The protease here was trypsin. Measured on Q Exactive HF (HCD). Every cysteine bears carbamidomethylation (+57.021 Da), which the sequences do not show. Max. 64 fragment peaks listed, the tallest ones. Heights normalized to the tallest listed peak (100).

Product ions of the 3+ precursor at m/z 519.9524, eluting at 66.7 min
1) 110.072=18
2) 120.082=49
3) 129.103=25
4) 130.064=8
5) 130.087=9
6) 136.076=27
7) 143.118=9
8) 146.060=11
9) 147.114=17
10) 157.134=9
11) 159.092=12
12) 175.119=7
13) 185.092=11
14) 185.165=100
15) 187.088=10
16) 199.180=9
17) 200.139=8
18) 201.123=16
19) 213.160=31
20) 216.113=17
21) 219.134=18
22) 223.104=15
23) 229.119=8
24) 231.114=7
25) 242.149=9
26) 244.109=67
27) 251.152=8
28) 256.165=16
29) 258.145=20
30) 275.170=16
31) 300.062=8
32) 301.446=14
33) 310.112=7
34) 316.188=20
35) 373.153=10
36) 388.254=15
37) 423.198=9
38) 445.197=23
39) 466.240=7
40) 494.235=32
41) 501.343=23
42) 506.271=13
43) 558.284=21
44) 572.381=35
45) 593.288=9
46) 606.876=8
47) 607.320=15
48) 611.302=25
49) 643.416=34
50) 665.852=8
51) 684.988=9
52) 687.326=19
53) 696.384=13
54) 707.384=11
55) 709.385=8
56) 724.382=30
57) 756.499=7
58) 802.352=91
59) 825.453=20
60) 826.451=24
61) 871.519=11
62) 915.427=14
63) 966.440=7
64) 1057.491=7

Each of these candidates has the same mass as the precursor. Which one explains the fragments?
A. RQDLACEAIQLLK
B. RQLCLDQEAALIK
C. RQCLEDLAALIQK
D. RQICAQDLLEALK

Which one? C, RQCLEDLAALIQK. A count of matched b and y ions gives 4 for A, 3 for B, 15 for C and 2 for D.

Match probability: 99%
Identified fragments: 802.352 = b6, 572.381 = y5, 643.416 = y6, 129.103 = y1-H2O, 445.197 = b3, 501.343 = y4, 558.284 = b4, 258.145 = y2-NH3, 687.326 = b5, 147.114 = y1, 256.165 = internal LAA, 275.170 = y2, 388.254 = y3, 223.104 = b3(2+), 915.427 = b7, 871.519 = y8, 130.087 = y1-NH3, 756.499 = y7, 1057.491 = b9